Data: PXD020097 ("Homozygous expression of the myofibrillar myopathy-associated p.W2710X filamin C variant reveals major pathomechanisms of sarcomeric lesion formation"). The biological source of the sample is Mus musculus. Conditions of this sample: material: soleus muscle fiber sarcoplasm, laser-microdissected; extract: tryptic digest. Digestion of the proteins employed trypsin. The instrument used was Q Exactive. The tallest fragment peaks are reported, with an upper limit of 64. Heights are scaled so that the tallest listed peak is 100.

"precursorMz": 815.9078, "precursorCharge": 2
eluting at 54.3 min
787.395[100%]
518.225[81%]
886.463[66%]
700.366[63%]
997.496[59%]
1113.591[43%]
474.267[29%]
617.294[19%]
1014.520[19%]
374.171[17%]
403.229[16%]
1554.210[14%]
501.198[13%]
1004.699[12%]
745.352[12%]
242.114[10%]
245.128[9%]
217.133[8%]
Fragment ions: internal PF-CO at 217.133, b2 at 242.114, internal PF at 245.128, internal PFE at 374.171, y4 at 403.229, y5 at 474.267, b4 at 518.225, b5 at 617.294, y7 at 700.366, b6 at 745.352, y8 at 787.395, y9 at 886.463, y10-NH3 at 997.496, y10 at 1014.520, y11 at 1113.591
Suggested sequence: (cam)-SPFEVQVSPEAGAQK
Match confidence: leaning
Runners-up: none in contention
Measured neutral mass: 1629.801 Da